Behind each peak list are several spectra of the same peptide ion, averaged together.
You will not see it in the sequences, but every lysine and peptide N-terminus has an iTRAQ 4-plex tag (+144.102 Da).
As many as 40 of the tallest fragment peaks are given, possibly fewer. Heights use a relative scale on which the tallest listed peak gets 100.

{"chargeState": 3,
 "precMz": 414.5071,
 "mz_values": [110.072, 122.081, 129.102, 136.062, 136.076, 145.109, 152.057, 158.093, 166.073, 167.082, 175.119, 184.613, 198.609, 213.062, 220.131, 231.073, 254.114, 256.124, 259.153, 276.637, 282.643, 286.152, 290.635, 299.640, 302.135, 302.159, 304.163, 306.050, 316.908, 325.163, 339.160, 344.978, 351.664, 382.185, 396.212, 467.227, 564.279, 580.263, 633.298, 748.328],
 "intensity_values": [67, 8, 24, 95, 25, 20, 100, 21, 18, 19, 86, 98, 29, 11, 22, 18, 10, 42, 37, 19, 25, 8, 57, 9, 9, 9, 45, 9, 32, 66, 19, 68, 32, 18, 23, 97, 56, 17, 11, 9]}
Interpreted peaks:
- y1 +R, 175.119
- y2 +E, 304.163
- y3 +Y, 467.227
- y4 +P, 564.279
- y4^2, 282.643
- b1 +N, 259.153
- b2 +H, 396.212
- b2^2, 198.609
- b3^2 +D, 256.124
- y1-NH3, 158.093
- y2-H2O, 286.152
- y5-H3PO4, 633.298
- y6-H3PO4, 748.328
- b4-H3PO4, 580.263
- b4-H3PO4^2, 290.635
- b5-H3PO4^2, 339.160
- Imm-H, 110.072
- Imm-Y, 136.076
- cleaved tag, 145.109
Candidate peptides: {"NHDS[Phospho]PYER": "99%"}
Modified residues: phosphorylation on S4 | Chemical formula: C46[13C]3H73N15[15N]O20P | Calculated mass: 1240.4996 Da | Bonds covered: 7 of 7 | Order not shown by the fragments: none

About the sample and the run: Organism(s): Plasmodium falciparum. Fragmentation | HCD.